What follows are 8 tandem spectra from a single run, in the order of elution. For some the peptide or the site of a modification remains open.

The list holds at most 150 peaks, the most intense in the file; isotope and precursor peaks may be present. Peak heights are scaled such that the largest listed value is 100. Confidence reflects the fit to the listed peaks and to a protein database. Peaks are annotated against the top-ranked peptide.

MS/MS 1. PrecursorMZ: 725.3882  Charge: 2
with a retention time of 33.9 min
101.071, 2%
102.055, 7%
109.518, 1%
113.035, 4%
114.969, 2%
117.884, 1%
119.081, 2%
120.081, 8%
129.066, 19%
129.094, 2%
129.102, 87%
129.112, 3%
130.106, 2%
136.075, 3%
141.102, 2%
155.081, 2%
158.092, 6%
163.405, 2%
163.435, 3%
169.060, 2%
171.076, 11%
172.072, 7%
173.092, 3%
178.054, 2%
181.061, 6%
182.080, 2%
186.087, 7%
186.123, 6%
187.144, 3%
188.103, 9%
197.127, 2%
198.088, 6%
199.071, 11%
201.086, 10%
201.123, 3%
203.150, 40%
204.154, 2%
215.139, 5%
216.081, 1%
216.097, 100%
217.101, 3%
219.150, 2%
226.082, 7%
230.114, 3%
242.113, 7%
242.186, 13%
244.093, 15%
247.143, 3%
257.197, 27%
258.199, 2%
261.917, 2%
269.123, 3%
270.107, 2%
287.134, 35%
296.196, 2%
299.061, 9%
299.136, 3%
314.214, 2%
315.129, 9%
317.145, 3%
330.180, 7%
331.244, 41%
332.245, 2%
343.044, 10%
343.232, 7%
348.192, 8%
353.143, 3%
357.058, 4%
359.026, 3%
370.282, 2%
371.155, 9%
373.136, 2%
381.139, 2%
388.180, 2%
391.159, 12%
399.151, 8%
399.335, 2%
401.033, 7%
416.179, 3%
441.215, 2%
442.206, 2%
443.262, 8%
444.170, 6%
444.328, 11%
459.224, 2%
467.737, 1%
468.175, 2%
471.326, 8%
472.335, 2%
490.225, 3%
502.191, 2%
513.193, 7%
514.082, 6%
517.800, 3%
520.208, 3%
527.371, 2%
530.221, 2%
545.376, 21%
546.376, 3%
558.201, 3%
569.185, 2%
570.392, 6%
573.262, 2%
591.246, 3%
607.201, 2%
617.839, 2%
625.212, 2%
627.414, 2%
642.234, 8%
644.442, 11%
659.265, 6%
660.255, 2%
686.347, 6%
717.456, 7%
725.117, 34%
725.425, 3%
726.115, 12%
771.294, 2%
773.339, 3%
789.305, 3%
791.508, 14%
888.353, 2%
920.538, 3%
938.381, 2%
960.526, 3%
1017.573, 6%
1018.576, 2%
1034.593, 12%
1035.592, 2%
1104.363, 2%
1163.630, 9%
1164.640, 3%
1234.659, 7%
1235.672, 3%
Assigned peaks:
b2: 216.097
y1-H2O: 129.102
b3: 287.134
y4: 545.376
y6: 791.508
y8: 1034.593
int NEF: 391.159
y3: 444.328
b2-NH3: 199.071
y5: 644.442
a2: 188.103
int NAE: 315.129
y9: 1163.630
b6-NH3: 642.234
b4-NH3: 399.151
int FVT: 348.192
immonium F: 120.081
int FVT-H2O: 330.180
b5-NH3: 513.193
y10: 1234.659
immonium E: 102.055
b2-H2O: 198.088
b6: 659.265
y8-NH3: 1017.573
b3-H2O: 269.123
y7: 920.538
y8²⁺: 517.800
b2 13C: 217.101
y10 13C: 1235.672
y9 13C: 1164.640
y4 13C: 546.376
b4: 416.179
b7-NH3: 789.305
int ENEF: 520.208
y8-NH3 13C: 1018.576
y1-H2O 13C: 130.106
y2-NH3: 314.214
y8 13C: 1035.592
int ENE: 373.136
y10²⁺: 617.839
b3-NH3: 270.107
b5: 530.221
y5-NH3: 627.414
Shortlist: {"TNAENEFVTIK(+56.03)K": 0.70, "TNAENEFVTIKK(+56.03)": 0.05, "something unlisted": 0.25}

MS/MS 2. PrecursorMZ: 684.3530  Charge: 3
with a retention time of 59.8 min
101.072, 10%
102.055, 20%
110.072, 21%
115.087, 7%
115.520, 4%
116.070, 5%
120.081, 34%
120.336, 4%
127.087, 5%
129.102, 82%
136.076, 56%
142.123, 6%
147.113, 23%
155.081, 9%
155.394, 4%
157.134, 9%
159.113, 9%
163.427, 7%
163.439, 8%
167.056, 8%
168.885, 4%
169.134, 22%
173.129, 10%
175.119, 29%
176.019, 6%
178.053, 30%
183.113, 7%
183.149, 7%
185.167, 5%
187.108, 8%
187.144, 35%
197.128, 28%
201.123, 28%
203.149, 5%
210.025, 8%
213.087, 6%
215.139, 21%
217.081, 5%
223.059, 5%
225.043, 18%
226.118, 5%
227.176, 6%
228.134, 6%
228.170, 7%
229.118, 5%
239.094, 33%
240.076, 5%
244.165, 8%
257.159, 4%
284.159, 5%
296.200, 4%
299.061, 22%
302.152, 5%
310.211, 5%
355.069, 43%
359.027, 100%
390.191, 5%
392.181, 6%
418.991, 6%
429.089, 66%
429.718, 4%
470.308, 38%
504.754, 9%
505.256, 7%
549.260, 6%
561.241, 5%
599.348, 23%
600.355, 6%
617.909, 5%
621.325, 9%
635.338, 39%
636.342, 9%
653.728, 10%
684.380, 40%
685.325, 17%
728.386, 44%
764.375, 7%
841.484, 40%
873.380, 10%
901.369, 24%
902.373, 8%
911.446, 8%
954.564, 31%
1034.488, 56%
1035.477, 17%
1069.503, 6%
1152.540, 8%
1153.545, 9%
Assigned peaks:
y6: 728.386
y7: 841.484
y4: 470.308
y8: 954.564
y1: 175.119
b7: 901.369
y5: 599.348
immonium E: 102.055
a7: 873.380
b7 13C: 902.373
y5 13C: 600.355
b9²⁺: 549.260
b4: 561.241
y2-NH3: 257.159
Shortlist: {"AW(+31.99)RDPNEPVLLEEPVVR": 0.85, "something unlisted": 0.15}
Theoretical neutral mass: 2050.0484 Da
Explained intensity: 20%
Order taken from the database: A1-D4, P5-E7, P8-V9, P14-V16

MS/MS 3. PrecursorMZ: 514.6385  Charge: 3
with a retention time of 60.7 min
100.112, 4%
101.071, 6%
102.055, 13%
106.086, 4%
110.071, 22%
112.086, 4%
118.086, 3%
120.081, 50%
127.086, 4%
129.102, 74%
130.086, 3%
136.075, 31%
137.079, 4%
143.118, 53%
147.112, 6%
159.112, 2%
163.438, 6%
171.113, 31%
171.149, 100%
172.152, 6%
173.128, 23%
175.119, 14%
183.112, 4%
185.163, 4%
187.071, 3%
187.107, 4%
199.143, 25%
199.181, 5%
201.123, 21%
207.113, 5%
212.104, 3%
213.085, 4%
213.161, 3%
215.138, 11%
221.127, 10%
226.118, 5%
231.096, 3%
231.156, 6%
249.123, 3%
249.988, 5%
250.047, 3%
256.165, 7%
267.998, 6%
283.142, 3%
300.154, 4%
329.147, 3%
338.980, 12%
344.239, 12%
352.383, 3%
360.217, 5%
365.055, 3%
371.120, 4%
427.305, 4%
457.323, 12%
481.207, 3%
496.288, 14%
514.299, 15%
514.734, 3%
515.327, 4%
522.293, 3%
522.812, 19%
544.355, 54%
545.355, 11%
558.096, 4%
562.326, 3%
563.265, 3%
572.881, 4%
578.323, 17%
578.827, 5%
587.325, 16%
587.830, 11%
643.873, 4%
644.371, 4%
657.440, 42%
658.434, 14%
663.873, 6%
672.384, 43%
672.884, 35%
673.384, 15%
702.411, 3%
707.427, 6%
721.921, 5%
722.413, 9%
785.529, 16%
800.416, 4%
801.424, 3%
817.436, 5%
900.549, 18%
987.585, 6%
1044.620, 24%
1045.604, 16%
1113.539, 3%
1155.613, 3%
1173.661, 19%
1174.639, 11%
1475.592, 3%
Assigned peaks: no ion series assigned
Shortlist: unidentified

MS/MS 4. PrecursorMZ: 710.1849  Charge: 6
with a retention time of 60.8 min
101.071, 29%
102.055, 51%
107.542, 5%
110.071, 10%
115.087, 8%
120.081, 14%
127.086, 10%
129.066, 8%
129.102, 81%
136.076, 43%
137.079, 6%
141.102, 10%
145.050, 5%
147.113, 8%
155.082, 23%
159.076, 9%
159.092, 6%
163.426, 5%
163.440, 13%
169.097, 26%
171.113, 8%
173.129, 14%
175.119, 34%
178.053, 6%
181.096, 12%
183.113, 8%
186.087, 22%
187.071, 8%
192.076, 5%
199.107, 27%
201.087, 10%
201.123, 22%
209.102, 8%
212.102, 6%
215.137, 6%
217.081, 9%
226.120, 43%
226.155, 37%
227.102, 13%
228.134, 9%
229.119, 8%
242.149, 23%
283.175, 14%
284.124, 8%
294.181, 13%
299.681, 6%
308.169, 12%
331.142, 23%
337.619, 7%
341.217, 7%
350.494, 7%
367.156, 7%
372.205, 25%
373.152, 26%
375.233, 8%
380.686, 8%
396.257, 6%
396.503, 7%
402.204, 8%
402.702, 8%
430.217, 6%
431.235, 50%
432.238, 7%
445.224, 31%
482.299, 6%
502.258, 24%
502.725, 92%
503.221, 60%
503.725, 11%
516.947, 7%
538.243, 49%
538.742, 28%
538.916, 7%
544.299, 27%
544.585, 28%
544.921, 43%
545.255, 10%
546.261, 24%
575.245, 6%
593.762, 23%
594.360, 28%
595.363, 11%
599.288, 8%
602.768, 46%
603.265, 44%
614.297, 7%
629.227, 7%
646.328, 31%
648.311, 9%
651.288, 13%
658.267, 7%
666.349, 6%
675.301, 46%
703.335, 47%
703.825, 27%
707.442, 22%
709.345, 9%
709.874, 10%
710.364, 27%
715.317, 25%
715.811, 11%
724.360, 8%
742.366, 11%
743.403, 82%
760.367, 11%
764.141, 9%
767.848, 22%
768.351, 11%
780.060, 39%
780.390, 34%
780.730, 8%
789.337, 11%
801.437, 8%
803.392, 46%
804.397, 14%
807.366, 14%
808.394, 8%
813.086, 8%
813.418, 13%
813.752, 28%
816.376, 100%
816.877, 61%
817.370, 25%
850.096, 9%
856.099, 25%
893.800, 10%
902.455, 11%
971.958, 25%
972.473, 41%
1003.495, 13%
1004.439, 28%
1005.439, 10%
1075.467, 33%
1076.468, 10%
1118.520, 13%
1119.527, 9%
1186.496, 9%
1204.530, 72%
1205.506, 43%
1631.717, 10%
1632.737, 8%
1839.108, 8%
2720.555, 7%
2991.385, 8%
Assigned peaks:
y15²⁺: 816.376
b9²⁺: 502.725
b11: 1204.530
y15²⁺ 13C: 816.877
immonium E: 102.055
y4: 431.235
b10²⁺: 538.243
y13²⁺: 703.335
y7: 803.392
b11²⁺: 602.768
y6: 675.301
b11²⁺ 13C: 603.265
int PAG: 226.120
y15³⁺ 13C: 544.921
y22³⁺: 780.060
int PK: 226.155
y22³⁺ 13C: 780.390
y1: 175.119
b10: 1075.467
b4: 445.224
immonium Q: 101.071
y15³⁺: 544.585
y23³⁺ 13C2: 813.752
b10²⁺ 13C: 538.742
b9: 1004.439
int PT: 199.107
b5: 544.299
int PAGM(+15.99): 373.152
int PA: 169.097
b14²⁺: 715.317
y18²⁺: 971.958
y9²⁺: 502.258
y5: 546.261
int GP: 155.082
int LQ: 242.149
b11-H2O²⁺: 593.762
int AN: 186.087
y14²⁺: 767.848
int TV: 201.123
y7 13C: 804.397
int TV-CO: 173.129
y15-H2O²⁺: 807.366
int GPK: 283.175
y23³⁺ 13C: 813.418
y10: 1118.520
int EP: 227.102
y9: 1003.495
b12²⁺: 651.288
int PT-H2O: 181.096
b3: 308.169
y21³⁺: 742.366
y8: 902.455
y14²⁺ 13C: 768.351
b7: 760.367
y15: 1631.717
int AE: 201.087
b10 13C: 1076.468
immonium H: 110.071
int PA-CO: 141.102
b9 13C: 1005.439
int GP-CO: 127.086
y15³⁺ 13C2: 545.255
y18³⁺: 648.311
y10 13C: 1119.527
b11-H2O: 1186.496
int QV: 228.134
int GT: 159.076
int SE: 217.081
int PEG: 284.124
y23³⁺: 813.086
y7²⁺ 13C: 402.702
y7²⁺: 402.204
int TV-H2O: 183.113
b7²⁺: 380.686
int DA: 187.071
b2: 209.102
int AG: 129.066
y22³⁺ 13C2: 780.730
int LG: 171.113
int PAGM(+15.99)LQ: 614.297
int LQV: 341.217
y6-NH3: 658.267
y4 13C: 432.238
int LGPK: 396.257
int TL: 215.137
Shortlist: {"AHVHVSEEDAEPAGM(+15.99)LQVLGPKPTLPEGTEDTVKEDAANR via the M+2 peak": 0.95}
Theoretical neutral mass: 4253.0546 Da
Explained intensity: 67%
Order taken from the database: A1-H2, S6-E7, E8-D9, A13-G14, M15-Q17, G20-K22, P23-L25, G28-E30, A37-N39

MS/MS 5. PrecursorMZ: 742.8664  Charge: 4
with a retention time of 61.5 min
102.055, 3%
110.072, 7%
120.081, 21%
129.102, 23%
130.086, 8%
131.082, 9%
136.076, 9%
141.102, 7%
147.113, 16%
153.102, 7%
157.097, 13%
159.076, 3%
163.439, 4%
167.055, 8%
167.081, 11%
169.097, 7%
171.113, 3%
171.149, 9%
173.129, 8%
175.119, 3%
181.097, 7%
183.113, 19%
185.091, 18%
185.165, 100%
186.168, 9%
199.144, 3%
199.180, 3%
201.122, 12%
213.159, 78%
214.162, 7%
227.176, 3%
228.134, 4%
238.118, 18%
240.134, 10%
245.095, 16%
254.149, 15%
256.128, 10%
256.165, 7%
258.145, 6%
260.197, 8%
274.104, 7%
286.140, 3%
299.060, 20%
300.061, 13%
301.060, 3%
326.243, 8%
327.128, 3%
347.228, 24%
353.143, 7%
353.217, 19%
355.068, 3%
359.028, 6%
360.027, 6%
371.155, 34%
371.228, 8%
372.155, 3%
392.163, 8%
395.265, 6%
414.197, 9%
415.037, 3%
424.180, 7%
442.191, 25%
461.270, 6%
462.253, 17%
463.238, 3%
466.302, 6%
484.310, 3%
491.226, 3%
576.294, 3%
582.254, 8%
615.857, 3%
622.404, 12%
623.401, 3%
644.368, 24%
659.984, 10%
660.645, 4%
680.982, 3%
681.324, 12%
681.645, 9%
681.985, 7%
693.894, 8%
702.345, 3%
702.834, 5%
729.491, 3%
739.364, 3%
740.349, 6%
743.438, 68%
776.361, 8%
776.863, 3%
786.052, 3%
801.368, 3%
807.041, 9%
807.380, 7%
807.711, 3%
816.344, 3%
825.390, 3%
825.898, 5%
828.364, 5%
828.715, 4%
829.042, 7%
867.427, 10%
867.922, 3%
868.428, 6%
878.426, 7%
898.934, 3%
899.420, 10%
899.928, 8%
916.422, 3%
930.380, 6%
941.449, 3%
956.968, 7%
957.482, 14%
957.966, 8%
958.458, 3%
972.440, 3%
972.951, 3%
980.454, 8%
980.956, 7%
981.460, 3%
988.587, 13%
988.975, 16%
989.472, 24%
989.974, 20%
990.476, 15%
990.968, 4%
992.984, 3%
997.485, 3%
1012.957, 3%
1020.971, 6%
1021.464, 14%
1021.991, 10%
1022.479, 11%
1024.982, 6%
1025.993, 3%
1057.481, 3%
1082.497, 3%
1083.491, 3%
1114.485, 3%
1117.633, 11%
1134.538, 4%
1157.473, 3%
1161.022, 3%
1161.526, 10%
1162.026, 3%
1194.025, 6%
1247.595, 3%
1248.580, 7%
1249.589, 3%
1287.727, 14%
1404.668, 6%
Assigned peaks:
a2: 185.165
b2: 213.159
int PSAD: 371.155
int PSADA: 442.191
y3: 347.228
prec³⁺: 989.472
y1-H2O: 129.102
immonium F: 120.081
int SAP-H2O: 238.118
y4: 462.253
y1: 147.113
y17²⁺: 1021.464
int SAP: 256.128
immonium Y: 136.076
a2 13C: 186.168
y1-NH3: 130.086
b3: 326.243
y8-NH3: 980.454
y2: 260.197
b2 13C: 214.162
y10: 1248.580
immonium H: 110.072
int SAD: 274.104
b4-H2O: 395.265
y6: 740.349
b5-H2O: 466.302
y22³⁺: 828.364
y9: 1134.538
y8-NH3 13C: 981.460
immonium E: 102.055
y17-NH3²⁺: 1012.957
y8: 997.485
b5: 484.310
int PSAD 13C: 372.155
y19²⁺: 1114.485
y10 13C: 1249.589
Shortlist: {"VIISAPSADAPMFVMGMNHEKYDN(+0.98)SLK via the M+2 peak": 0.65, "VIISAPSADAPMFVMGMNHEKYDNSLK via the M+3 peak": 0.20, "something unlisted": 0.15}
Protein: Glyceraldehyde-3-phosphate dehydrogenase (GAPDH, G3CKJ2)

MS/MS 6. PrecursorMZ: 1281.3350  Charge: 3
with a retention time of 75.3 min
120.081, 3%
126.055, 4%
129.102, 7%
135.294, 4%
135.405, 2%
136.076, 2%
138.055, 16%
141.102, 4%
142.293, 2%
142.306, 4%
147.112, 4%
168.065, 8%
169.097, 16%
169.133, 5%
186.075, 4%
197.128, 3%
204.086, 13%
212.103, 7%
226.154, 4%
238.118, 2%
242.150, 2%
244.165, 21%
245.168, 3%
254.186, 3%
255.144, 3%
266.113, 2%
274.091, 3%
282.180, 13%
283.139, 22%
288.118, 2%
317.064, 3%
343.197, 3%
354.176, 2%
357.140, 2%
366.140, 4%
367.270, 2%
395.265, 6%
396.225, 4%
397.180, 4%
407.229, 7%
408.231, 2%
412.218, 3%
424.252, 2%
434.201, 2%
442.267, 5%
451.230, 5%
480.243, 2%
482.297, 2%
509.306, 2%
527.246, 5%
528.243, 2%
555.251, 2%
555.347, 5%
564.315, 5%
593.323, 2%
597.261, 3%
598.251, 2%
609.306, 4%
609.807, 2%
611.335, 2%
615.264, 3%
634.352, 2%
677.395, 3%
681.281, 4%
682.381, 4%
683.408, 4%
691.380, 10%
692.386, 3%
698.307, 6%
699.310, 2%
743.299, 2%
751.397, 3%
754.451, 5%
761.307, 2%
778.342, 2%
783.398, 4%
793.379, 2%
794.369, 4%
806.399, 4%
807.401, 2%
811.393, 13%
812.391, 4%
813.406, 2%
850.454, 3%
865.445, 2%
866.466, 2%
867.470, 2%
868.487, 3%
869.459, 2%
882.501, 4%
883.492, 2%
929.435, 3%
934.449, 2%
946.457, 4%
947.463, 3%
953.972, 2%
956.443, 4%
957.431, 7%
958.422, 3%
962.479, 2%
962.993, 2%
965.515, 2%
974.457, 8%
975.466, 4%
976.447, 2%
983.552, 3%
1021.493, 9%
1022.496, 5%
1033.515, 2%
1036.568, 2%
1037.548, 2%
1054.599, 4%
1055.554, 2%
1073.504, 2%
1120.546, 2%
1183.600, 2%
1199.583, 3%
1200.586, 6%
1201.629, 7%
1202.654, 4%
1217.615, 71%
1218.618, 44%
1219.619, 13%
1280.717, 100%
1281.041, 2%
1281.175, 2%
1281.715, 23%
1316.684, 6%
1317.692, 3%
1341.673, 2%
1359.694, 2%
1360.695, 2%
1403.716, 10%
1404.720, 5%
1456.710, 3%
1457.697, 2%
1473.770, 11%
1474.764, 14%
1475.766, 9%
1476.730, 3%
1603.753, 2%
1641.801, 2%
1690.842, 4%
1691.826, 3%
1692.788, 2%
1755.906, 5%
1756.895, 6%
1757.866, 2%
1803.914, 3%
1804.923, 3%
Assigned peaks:
y11: 1217.615
y11 13C: 1218.618
int ANP: 283.139
y2: 244.165
int PA: 169.097
y14: 1474.764
y11 13C2: 1219.619
int PAI: 282.180
b14: 1473.770
y13: 1403.716
y6: 691.380
y9: 1021.493
y14 13C: 1475.766
y1-H2O: 129.102
y3: 407.229
int NP: 212.103
y11-NH3: 1200.586
b17 13C: 1756.895
int PAIL: 395.265
y12: 1316.684
b17: 1755.906
int PANPA: 451.230
y13 13C: 1404.720
b4: 442.267
int PVSQD: 527.246
b5: 555.347
y9 13C: 1022.496
b7: 754.451
int VP-CO: 169.133
int PANPAI: 564.315
y7: 806.399
b6: 683.408
int PA-CO: 141.102
int NPAI: 396.225
y11²⁺: 609.306
b10: 1054.599
y1: 147.112
b8: 882.501
y16: 1690.842
int NPAN: 397.180
y2-H2O: 226.154
y17: 1803.914
b3: 343.197
y12 13C: 1317.692
b9: 983.552
int VP: 197.128
y6 13C: 692.386
y17 13C: 1804.923
immonium F: 120.081
int PVSQ: 412.218
y2 13C: 245.168
int PAILS: 482.297
int SEA: 288.118
int ANPA: 354.176
y8: 934.449
y3 13C: 408.231
y7 13C: 807.401
int IQ: 242.150
b4-H2O: 424.252
b19-NH3²⁺: 953.972
b10-H2O: 1036.568
y11²⁺ 13C: 609.807
immonium Y: 136.076
y5: 634.352
b17-H2O²⁺: 869.459
b10-NH3: 1037.548
Shortlist: {"VDKVIQAQTAFSANPANPAILSEASVPVSQDGNLYPK via the M+2 peak": 0.98}
Theoretical neutral mass: 3838.9741 Da
Explained intensity: 54%
Protein: Syndecan binding protein (SDCBP, A0A8D1PT18)
Order taken from the database: V1-K3, F11-N14, P15-N17, P18-I20, S22-E23, P27-V28, N33-L34

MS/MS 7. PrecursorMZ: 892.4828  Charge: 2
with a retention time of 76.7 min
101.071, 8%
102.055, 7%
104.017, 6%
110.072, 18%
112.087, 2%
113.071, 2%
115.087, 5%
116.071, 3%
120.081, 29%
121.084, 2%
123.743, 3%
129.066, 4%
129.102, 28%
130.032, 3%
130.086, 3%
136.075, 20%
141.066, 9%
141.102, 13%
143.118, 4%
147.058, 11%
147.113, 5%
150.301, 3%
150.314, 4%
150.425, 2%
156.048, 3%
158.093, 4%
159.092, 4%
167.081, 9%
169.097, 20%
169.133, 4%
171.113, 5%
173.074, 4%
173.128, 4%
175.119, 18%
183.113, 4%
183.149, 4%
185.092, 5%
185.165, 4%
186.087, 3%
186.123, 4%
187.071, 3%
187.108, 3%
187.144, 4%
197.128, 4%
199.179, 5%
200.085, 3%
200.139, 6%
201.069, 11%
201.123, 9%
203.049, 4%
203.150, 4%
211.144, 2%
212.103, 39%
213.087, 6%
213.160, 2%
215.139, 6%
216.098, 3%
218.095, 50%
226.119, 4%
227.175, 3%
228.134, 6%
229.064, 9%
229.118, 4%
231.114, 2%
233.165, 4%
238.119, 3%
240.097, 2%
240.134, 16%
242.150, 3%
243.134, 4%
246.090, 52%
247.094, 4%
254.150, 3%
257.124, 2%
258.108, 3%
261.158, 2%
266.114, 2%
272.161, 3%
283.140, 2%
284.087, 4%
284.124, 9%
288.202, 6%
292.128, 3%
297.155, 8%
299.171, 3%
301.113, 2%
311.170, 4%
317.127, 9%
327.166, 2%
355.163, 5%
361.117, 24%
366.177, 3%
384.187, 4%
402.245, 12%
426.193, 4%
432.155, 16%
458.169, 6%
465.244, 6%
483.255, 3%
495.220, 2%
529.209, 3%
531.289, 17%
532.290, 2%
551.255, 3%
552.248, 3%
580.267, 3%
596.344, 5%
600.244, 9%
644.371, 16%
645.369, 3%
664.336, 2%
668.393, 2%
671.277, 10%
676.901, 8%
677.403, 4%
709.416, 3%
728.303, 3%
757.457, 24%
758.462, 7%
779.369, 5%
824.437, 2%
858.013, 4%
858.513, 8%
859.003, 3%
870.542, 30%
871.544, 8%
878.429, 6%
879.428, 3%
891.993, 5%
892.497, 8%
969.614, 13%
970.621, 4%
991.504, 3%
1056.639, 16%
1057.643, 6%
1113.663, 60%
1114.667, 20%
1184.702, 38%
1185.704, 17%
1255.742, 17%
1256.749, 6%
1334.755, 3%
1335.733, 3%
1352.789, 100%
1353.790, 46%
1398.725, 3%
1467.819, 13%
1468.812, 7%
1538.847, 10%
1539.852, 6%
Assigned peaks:
y13: 1352.789
y10: 1113.663
b2: 246.090
a2: 218.095
y13 13C: 1353.790
y11: 1184.702
y7: 870.542
y6: 757.457
int C[+71.0371]AD: 361.117
int PA: 169.097
y10 13C: 1114.667
y1: 175.119
y11 13C: 1185.704
y12: 1255.742
y4: 531.289
b4: 432.155
y9: 1056.639
int PAA: 240.134
y5: 644.371
int PA-CO: 141.102
y8: 969.614
y14: 1467.819
y3: 402.245
b7: 671.277
y15: 1538.847
int ADP: 284.124
b3: 317.127
b6: 600.244
y7 13C: 871.544
int PAAG: 297.155
y13²⁺: 676.901
int AG-CO: 101.071
immonium E: 102.055
y14 13C: 1468.812
y6 13C: 758.462
int NL-CO: 200.139
y12 13C: 1256.749
int C[+71.0371]ADP: 458.169
y9 13C: 1057.643
int NL: 228.134
y2: 288.202
int DP: 213.087
y15 13C: 1539.852
int LE-CO: 215.139
int ADPA: 355.163
int DP-CO: 185.092
int IL-CO: 199.179
y13²⁺ 13C: 677.403
int VI-CO: 185.165
int LE: 243.134
y8 13C: 970.621
int PAAGS: 384.187
b2 13C: 247.094
y1-NH3: 158.093
int AG: 129.066
int PAAGSV: 483.255
y5 13C: 645.369
b8: 728.303
int AD: 187.071
int SV: 187.108
int AGS: 216.098
int IL: 227.175
b5: 529.209
int VI: 213.160
y4 13C: 532.290
y13-NH3²⁺: 668.393
immonium R-NH3: 112.087
Shortlist: {"AC[+71.0371]ADPAAGSVILLENLR": 0.90}

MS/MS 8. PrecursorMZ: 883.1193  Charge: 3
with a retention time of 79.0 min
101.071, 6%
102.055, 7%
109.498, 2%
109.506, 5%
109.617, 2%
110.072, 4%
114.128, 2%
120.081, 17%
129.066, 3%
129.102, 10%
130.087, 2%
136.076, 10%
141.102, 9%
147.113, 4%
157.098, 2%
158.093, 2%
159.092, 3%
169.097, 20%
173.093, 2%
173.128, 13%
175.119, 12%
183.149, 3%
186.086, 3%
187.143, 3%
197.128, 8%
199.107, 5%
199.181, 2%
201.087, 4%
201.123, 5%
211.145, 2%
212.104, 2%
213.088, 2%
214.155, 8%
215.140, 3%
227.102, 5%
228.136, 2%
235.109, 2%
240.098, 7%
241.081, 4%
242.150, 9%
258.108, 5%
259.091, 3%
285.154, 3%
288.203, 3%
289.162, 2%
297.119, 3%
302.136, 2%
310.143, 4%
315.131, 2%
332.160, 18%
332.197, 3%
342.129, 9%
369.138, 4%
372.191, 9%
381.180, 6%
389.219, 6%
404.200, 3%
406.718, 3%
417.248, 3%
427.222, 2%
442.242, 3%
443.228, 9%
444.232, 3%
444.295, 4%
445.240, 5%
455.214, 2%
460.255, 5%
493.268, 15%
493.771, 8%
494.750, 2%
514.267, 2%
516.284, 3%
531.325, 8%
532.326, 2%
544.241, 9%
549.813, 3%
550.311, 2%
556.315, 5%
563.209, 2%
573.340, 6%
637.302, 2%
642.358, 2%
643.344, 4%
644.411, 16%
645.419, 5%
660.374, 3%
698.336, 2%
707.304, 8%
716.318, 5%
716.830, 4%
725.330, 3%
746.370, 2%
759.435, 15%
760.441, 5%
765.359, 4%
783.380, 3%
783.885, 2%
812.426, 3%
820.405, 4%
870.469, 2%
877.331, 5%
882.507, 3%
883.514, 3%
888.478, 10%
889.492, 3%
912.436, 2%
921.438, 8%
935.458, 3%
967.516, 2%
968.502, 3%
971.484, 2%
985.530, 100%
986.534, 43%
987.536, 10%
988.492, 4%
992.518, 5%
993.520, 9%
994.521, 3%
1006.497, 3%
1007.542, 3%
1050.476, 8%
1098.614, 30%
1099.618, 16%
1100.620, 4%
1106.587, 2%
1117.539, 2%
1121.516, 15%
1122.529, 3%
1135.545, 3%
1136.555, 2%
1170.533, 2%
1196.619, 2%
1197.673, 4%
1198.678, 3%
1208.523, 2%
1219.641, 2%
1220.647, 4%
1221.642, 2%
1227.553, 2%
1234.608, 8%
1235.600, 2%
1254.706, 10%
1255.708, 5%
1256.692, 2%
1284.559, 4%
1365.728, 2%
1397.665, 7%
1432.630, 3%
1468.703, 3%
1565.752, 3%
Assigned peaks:
y9: 985.530
y9 13C: 986.534
y10: 1098.614
immonium F: 120.081
y6: 644.411
y10 13C: 1099.618
y7: 759.435
y9²⁺: 493.268
int LS-CO: 173.128
y1: 175.119
int GV-CO: 129.102
y8: 888.478
y9 13C2: 987.536
y12: 1254.706
b4-NH3: 443.228
int PED: 342.129
b3-NH3: 372.191
b2: 242.150
y5: 531.325
a2: 214.155
y9²⁺ 13C: 493.771
immonium E: 102.055
int EQ-H2O: 240.098
a1: 101.071
b5: 573.340
b3: 389.219
y12 13C: 1255.708
y7 13C: 760.441
int PE-CO: 199.107
b4: 460.255
b5-NH3: 556.315
int PE: 227.102
int LS: 201.123
y6 13C: 645.419
int EQ: 258.108
y4: 444.295
int AE: 201.087
y11: 1197.673
y10 13C2: 1100.620
int EE-H2O: 241.081
b9-H2O: 988.492
b6-NH3: 643.344
int QGV: 285.154
int EE: 259.091
b10: 1135.545
y2: 288.203
int QG: 186.086
b4-H2O: 442.242
y9-NH3: 968.502
int LFA: 332.197
y11 13C: 1198.678
y10²⁺: 549.813
int EQG-H2O: 297.119
b13-NH3: 1432.630
b8: 935.458
b6: 660.374
b9: 1006.497
b4-NH3 13C: 444.232
int LP-CO: 183.149
int LPED: 455.214
y9-H2O: 967.516
b6-H2O: 642.358
y5 13C: 532.326
y8-H2O: 870.469
int TA: 173.093
b10-H2O: 1117.539
int GV: 157.098
y10²⁺ 13C: 550.311
int LP: 211.145
y13-NH3: 1365.728
int TAE: 302.136
y1-NH3: 158.093
int EQG: 315.131
b10 13C: 1136.555
Shortlist: {"QLFALSC[+71.0371]TAEEQGVLPEDLSGVIR via the M+1 peak": 0.90}

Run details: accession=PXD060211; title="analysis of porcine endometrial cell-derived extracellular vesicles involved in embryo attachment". Organism: Sus scrofa domesticus. EVs isolated from serum-free conditioned medium of primary endometrial cells; proteins separated by 12.5% SDS-PAGE, in-gel trypsin digestion; nano-RP C18 LC (100 min gradient) on Q Exactive Plus, DDA; emPAI quantification. Sample details: strain: primary endometrial cells; material: extracellular vesicles from cell culture medium; medium: DMEM without fetal bovine serum. enzyme=trypsin.